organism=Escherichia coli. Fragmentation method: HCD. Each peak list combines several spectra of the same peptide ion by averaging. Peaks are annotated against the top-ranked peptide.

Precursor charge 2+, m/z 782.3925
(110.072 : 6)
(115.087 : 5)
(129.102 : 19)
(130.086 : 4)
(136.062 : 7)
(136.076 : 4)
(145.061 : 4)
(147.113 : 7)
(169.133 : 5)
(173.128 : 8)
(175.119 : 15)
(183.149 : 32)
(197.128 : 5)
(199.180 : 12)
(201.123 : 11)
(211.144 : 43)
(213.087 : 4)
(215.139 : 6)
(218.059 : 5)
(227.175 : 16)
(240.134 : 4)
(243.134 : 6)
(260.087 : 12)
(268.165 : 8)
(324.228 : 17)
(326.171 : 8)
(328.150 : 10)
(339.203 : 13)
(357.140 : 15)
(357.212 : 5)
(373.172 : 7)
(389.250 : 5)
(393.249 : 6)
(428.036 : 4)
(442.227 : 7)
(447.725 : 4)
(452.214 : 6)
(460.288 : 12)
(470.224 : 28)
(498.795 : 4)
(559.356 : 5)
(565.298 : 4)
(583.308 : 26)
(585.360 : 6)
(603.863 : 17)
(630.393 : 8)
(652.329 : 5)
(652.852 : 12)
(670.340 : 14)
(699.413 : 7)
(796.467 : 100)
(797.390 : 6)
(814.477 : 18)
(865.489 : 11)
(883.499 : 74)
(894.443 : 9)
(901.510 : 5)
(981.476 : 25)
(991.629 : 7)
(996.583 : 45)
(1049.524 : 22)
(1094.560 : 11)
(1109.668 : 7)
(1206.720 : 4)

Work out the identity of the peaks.
175.119 y1, 389.250 y3, 460.288 y4, 559.356 y5, 630.393 y6, 797.390 y7, 894.443 y8, 447.725 y8++, 981.476 y9, 1094.560 y10, 652.852 y12++, 145.061 b2, 260.087 b3, 357.140 b4, 470.224 b5, 583.308 b6, 670.340 b7, 699.413 y7-H3PO4, 796.467 y8-H3PO4, 883.499 y9-H3PO4, 996.583 y10-H3PO4, 498.795 y10-H3PO4++, 1109.668 y11-H3PO4, 1206.720 y12-H3PO4, 603.863 y12-H3PO4++, 452.214 b5-H2O, 565.298 b6-H2O, 652.329 b7-H2O, 442.227 a5, 173.128 internal LS-CO, 183.149 internal PL-CO, 197.128 internal TL-H2O, 199.180 internal LL-CO, 201.123 internal LS, 211.144 internal PL, 213.087 internal DP, 215.139 internal TL, 227.175 internal LL, 324.228 internal PLL, 326.171 internal DPL

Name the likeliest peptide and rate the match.
SGDPLLSPS(ph)AVATLR
Confidence in the match: 99%

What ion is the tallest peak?
That peak, m/z 796.467, is y8-H3PO4: the last 8 residues (PSAVATLR), charge 1+ after loss of phosphoric acid.

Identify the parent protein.
Hydroxymethylpyrimidine/phosphomethylpyrimidine kinase (thiD, P76422), residues 112 to 126.

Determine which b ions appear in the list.
b2, b3, b4, b5, b6 and b7.